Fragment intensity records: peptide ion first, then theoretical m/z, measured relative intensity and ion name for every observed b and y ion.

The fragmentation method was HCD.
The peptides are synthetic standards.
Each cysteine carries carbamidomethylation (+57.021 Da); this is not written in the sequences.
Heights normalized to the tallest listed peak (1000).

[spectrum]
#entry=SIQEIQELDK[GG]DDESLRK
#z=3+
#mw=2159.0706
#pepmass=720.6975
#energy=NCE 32
# m/z	Abundance	Annotation
147.113	80	y1
201.123	750	b2
303.214	190	y2
329.182	470	b3
374.203	50	y6^2
416.298	110	y3
458.225	440	b4
503.330	520	y4
552.786	550	y8^2
571.309	40	b5
610.299	680	y9^2
632.373	700	y5
666.841	570	y10^2
731.363	810	y11^2
747.400	840	y6
795.392	770	y12^2
851.934	1000	y13^2
862.427	890	y7
916.455	930	y14^2
980.485	690	y15^2
1104.564	770	y8
1219.591	1000	y9
1332.675	590	y10
1461.718	500	y11
1589.777	180	y12
1702.861	70	y13

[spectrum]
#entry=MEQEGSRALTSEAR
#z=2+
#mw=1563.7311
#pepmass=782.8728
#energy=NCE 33
# m/z	Abundance	Annotation
175.119	460	y1
246.156	1000	y2
261.090	90	b2
389.149	110	b3
462.231	70	y4
524.281	490	y10^2
563.278	150	y5
652.831	750	y12^2
747.400	160	y7
818.346	100	b7
1319.590	830	b12
1390.627	170	b13

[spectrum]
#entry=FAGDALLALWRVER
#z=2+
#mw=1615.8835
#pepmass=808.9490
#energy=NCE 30
# m/z	Abundance	Annotation
175.119	290	y1
219.113	50	b2
304.162	10	y2
391.161	50	b4
403.230	40	y3
462.198	40	b5
465.269	20	y7^2
575.282	60	b6
578.353	30	y9^2
613.872	1000	y10^2
671.385	30	y11^2
688.366	40	b7
699.896	50	y12^2
735.415	40	y13^2
745.410	30	y5
759.404	30	b8
858.494	20	y6
929.532	50	y7
1042.616	30	y8
1442.779	140	b13

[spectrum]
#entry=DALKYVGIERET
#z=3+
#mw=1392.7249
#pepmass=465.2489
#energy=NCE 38
# m/z	Abundance	Annotation
120.066	80	y1
187.071	240	b2
249.108	10	y2
300.155	130	b3
324.172	10	y5^2
405.209	260	y3
428.250	80	b4
534.252	1000	y4
547.796	40	y9^2
591.314	240	b5
647.336	220	y5
690.382	10	b6
704.357	770	y6
747.404	80	b7
803.426	190	y7
966.489	260	y8

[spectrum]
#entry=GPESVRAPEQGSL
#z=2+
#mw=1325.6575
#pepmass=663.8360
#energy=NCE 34
# m/z	Abundance	Annotation
132.102	740	y1
155.081	940	b2
219.134	740	y2
276.155	140	y3
284.124	440	b3
349.185	20	b7^2
371.156	150	b4
397.711	50	b8^2
404.214	110	y4
462.233	90	b9^2
470.225	60	b5
526.262	150	b10^2
554.773	130	b11^2
598.289	100	b12^2
626.326	590	b6
630.309	170	y6
635.325	30	y12^2
697.363	520	b7
701.346	80	y7
794.416	70	b8
857.448	640	y8
923.458	1000	b9
956.516	280	y9
1043.548	520	y10
1051.517	540	b10
1108.538	460	b11
1172.591	280	y11
1195.570	120	b12

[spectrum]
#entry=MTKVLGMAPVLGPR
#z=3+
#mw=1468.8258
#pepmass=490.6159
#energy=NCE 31
# m/z	Abundance	Annotation
175.119	60	y1
233.095	30	b2
272.172	30	y2
319.703	530	y6^2
329.193	350	y3
355.221	30	y7^2
416.725	30	b8^2
442.277	790	y4
460.259	30	b4
541.346	310	y5
573.343	10	b5
630.364	100	b6
638.398	1000	y6
669.900	10	y13^2
709.436	80	y7
761.405	130	b7
832.442	170	b8
897.497	40	y9
1010.582	30	y10
1028.563	30	b10

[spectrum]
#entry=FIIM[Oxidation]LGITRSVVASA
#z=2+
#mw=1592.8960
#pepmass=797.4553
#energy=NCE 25
# m/z	Abundance	Annotation
177.087	530	y2
248.124	380	y3
261.160	590	b2
347.193	280	y4
446.261	30	y5
521.279	520	b4
531.312	130	b9^2
533.293	50	y6
574.828	440	b10^2
624.363	480	b11^2
634.363	360	b5
667.379	290	y13^2
673.897	800	b12^2
689.394	170	y7
691.385	180	b6
709.415	550	b13^2
752.931	310	b14^2
790.442	390	y8
804.469	130	b7
903.526	190	y9
905.516	60	b8
960.547	1000	y10
1061.618	80	b9
1073.631	420	y11
1148.650	110	b10
1220.667	390	y12
1247.718	510	b11
1333.751	190	y13
1346.786	340	b12
1417.824	110	b13

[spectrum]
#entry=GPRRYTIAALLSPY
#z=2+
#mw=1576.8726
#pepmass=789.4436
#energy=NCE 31
# m/z	Abundance	Annotation
182.081	50	y1
279.134	1000	y2
311.183	30	b3
366.166	270	y3
458.262	30	b8^2
467.284	30	b4
493.780	130	b9^2
550.322	300	b10^2
606.864	450	b11^2
650.380	690	b12^2
698.907	80	b13^2
712.406	30	y12^2
760.933	20	y13^2
986.553	10	b9
1099.637	20	b10
1212.721	50	b11
1267.704	10	y11
1299.753	20	b12

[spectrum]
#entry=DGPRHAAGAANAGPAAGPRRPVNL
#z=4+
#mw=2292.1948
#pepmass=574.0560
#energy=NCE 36
# m/z	Abundance	Annotation
132.102	90	y1
173.056	20	b2
212.107	10	b6^3
246.145	80	y2
282.138	200	b5^2
317.656	400	b6^2
353.175	280	b7^2
381.686	950	b8^2
383.228	40	y11^3
417.204	710	b9^2
426.210	50	b4
442.266	20	y4
452.723	280	b10^2
490.293	20	y9^2
509.744	200	b11^2
525.812	30	y10^2
545.263	60	b12^2
563.268	190	b5
565.952	10	b19^3
574.338	1000	y11^2
602.849	620	y12^2
634.306	60	b6
638.368	640	y13^2
675.372	20	y21^3
695.389	710	y14^2
705.343	40	b7
707.723	20	y22^3
730.908	330	y15^2
762.364	90	b8
766.426	80	y16^2
794.937	250	y17^2
830.456	90	y18^2
848.425	30	b19^2
865.974	10	y19^2
904.438	50	b10
1018.481	10	b11